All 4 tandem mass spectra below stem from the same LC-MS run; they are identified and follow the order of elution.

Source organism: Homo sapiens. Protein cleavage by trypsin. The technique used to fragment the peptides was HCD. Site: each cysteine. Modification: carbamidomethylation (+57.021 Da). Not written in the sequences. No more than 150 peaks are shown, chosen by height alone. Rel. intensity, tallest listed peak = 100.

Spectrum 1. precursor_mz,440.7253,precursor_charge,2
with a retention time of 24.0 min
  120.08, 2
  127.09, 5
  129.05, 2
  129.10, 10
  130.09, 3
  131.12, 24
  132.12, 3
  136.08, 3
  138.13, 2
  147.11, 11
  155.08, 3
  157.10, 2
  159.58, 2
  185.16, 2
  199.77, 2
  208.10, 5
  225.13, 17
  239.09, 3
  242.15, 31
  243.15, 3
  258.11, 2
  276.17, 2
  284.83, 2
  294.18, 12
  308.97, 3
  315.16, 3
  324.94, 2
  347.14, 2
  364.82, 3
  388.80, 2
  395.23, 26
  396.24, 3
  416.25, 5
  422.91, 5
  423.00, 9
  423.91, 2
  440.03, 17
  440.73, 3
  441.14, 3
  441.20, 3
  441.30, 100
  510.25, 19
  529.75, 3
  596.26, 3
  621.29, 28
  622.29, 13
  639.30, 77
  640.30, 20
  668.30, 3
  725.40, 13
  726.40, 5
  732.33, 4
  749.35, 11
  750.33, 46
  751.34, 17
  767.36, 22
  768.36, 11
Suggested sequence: IQEN(deam)TFK
Match probability: 0.99
Modifications: deamidation on N4
Species: Homo sapiens
Residues whose order the peaks leave open: none
Peak annotations: 120.08 = immonium F; 129.10 = y1-H2O; 130.09 = y1-NH3; 147.11 = y1; 225.13 = b2-NH3; 242.15 = b2; 243.15 = b2+i; 294.18 = y2; 395.23 = y3; 440.73 = p²⁺; 510.25 = y4; 621.29 = y5-H2O; 622.29 = y5-H2O+i; 639.30 = y5; 640.30 = y5+i; 749.35 = y6-H2O; 750.33 = y6-NH3; 751.34 = y6-NH3+i; 767.36 = y6; 768.36 = y6+i

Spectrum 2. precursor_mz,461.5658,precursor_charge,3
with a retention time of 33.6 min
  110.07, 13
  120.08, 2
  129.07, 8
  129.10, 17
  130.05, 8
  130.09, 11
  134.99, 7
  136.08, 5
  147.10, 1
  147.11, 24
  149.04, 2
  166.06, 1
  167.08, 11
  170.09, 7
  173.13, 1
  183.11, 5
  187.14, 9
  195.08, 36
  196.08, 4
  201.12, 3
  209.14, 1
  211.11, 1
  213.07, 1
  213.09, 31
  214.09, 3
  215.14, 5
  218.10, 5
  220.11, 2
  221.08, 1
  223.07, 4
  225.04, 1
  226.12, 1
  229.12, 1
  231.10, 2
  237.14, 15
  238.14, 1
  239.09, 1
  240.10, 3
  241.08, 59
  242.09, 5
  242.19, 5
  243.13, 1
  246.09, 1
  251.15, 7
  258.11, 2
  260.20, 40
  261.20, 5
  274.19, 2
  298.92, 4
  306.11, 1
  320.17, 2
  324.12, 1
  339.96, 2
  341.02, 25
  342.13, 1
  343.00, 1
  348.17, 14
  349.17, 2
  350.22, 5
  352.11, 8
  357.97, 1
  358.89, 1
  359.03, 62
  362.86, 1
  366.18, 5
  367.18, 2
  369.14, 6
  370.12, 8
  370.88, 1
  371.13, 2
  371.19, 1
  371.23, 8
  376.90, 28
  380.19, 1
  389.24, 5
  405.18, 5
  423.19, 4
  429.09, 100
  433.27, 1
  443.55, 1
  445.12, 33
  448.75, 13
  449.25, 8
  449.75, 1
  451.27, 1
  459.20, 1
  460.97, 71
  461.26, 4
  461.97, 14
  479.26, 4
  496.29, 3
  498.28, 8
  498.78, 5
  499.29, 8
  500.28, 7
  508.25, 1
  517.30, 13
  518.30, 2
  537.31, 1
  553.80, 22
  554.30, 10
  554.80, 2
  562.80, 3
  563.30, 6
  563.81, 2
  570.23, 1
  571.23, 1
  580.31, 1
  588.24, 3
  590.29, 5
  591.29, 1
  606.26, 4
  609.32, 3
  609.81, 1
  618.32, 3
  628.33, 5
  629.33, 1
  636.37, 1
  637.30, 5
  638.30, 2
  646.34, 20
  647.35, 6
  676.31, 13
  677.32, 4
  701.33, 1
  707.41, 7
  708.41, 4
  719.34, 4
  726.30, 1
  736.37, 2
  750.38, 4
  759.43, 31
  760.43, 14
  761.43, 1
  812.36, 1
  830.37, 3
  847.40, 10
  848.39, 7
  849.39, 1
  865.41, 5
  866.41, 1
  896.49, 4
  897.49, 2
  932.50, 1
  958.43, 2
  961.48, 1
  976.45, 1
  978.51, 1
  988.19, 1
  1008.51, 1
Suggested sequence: EEQ(deam)VHLEQEIK
Match probability: 0.99
Modifications: deamidation on Q3
Species: Homo sapiens
Residues whose order the peaks leave open: none
Peak annotations: 110.07 = immonium H; 129.10 = y1-H2O; 130.09 = y1-NH3; 147.11 = y1; 231.10 = a2; 241.08 = b2-H2O; 242.09 = b2-H2O+i; 242.19 = y2-H2O; 260.20 = y2; 261.20 = y2+i; 350.22 = internal VHL; 366.18 = internal Q(deam)VH; 367.18 = internal Q(deam)VH+i; 370.12 = b3-H2O; 371.13 = b3-H2O+i; 371.19 = internal LEQ; 371.23 = y3-H2O; 380.19 = internal HLE; 389.24 = y3; 448.75 = y7²⁺; 449.25 = y7²⁺+i; 449.75 = y7²⁺+2i; 479.26 = internal Q(deam)VHL; 498.28 = y8²⁺; 498.78 = y8²⁺+i; 499.29 = y4-H2O; 508.25 = internal HLEQ; 517.30 = y4; 518.30 = y4+i; 553.80 = y9-H2O²⁺; 554.30 = y9-H2O²⁺+i; 554.80 = y9-H2O²⁺+2i; 562.80 = y9²⁺; 606.26 = b5-H2O; 618.32 = y10-H2O²⁺; 628.33 = y5-H2O; 629.33 = y5-H2O+i; 646.34 = y5; 647.35 = y5+i; 719.34 = b6-H2O; 759.43 = y6; 760.43 = y6+i; 761.43 = y6+2i; 848.39 = b7-H2O; 849.39 = b7-H2O+i; 896.49 = y7; 897.49 = y7+i

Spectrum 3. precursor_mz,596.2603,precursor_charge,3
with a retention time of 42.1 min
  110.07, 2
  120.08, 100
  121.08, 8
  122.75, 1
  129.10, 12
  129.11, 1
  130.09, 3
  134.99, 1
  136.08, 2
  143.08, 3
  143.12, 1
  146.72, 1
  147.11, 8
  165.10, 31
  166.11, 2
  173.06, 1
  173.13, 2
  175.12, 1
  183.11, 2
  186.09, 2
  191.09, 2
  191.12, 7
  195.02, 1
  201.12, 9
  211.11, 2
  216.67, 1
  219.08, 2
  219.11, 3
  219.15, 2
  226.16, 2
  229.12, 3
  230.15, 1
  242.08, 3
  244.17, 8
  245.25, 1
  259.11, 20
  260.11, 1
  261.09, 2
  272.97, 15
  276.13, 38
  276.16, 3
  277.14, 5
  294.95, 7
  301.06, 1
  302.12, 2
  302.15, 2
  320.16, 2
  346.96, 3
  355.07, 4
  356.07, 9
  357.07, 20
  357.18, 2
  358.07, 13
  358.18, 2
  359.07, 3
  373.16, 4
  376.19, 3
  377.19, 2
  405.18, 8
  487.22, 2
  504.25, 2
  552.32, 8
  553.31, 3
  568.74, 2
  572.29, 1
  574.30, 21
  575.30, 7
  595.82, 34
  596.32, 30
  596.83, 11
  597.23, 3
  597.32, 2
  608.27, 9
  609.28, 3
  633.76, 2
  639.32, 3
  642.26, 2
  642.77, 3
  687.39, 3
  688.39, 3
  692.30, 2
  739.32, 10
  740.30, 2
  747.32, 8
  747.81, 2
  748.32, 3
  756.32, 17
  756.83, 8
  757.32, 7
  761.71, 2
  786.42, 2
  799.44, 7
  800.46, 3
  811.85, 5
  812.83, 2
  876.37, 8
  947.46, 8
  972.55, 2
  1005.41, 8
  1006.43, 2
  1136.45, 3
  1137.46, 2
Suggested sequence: FQEVFMEHMSNMEK
Match probability: 0.99
Modifications: none
Species: Homo sapiens
Residues whose order the peaks leave open: F1-Q2, S10-M12
Peak annotations: 110.07 = immonium H; 120.08 = immonium F; 121.08 = immonium F+i; 129.10 = y1-H2O; 130.09 = y1-NH3; 147.11 = y1; 191.09 = internal MS-CO; 201.12 = internal EV-CO; 211.11 = internal EV-H2O; 219.08 = internal MS; 229.12 = internal EV; 259.11 = b2-NH3; 260.11 = b2-NH3+i; 261.09 = internal ME; 276.13 = b2; 276.16 = y2; 277.14 = b2+i; 357.18 = internal QEV; 358.18 = internal EVF-H2O; 376.19 = internal EVF; 377.19 = internal EVF+i; 405.18 = b3; 487.22 = b4-NH3; 504.25 = b4; 568.74 = y9²⁺; 608.27 = y5; 609.28 = y5+i; 633.76 = y10-NH3²⁺; 642.26 = y10²⁺; 739.32 = y6; 747.32 = y12-H2O²⁺; 747.81 = b12-NH3²⁺; 756.32 = b12²⁺; 756.83 = b12²⁺+i; 757.32 = b12²⁺+2i; 811.85 = y13-NH3²⁺; 876.37 = y7; 1005.41 = y8; 1136.45 = y9; 1137.46 = y9+i

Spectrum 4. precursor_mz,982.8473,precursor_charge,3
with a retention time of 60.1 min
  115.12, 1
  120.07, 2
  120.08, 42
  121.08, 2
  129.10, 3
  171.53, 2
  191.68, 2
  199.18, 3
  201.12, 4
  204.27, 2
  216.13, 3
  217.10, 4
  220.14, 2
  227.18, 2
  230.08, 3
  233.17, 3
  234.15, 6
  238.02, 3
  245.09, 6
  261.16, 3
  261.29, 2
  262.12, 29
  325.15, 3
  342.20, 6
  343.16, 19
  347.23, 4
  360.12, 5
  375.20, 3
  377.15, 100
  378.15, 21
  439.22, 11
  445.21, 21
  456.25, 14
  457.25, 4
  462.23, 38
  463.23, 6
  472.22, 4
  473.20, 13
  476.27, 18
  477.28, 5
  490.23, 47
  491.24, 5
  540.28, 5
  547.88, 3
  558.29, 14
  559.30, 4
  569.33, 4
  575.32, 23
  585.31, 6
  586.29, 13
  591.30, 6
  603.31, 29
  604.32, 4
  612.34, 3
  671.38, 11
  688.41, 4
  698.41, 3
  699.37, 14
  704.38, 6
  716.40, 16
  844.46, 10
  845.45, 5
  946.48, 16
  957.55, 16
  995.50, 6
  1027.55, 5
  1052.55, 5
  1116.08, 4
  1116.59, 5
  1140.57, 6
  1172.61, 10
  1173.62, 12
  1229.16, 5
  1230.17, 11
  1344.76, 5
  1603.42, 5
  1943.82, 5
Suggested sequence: FNDILLQLSTLFSSVQGHGNAIDEISK
Match probability: 0.95
Modifications: none
Species: Homo sapiens
Residues whose order the peaks leave open: F1-N2, S9-Q16, G17-H18, G19-A21, S26-K27
Peak annotations: 120.08 = immonium F; 121.08 = immonium F+i; 129.10 = y1-H2O; 199.18 = internal IL-CO; 201.12 = internal LS; 216.13 = y2-H2O; 227.18 = internal IL; 230.08 = internal ND; 234.15 = y2; 245.09 = b2-NH3; 261.16 = internal LF; 262.12 = b2; 342.20 = internal DIL; 343.16 = internal NDI; 347.23 = y3; 360.12 = b3-NH3; 377.15 = b3; 378.15 = b3+i; 456.25 = internal NDIL; 457.25 = internal NDIL+i; 462.23 = a4; 463.23 = a4+i; 472.22 = b4-H2O; 473.20 = b4-NH3; 476.27 = y4; 477.28 = y4+i; 490.23 = b4; 491.24 = b4+i; 575.32 = a5; 585.31 = b5-H2O; 586.29 = b5-NH3; 591.30 = y5; 603.31 = b5; 604.32 = b5+i; 688.41 = a6; 699.37 = b6-NH3; 704.38 = y6; 716.40 = b6; 844.46 = b7; 946.48 = y9; 957.55 = b8; 995.50 = y19²⁺; 1027.55 = b9-NH3; 1116.08 = y21²⁺; 1140.57 = y11; 1172.61 = y22²⁺; 1229.16 = y23²⁺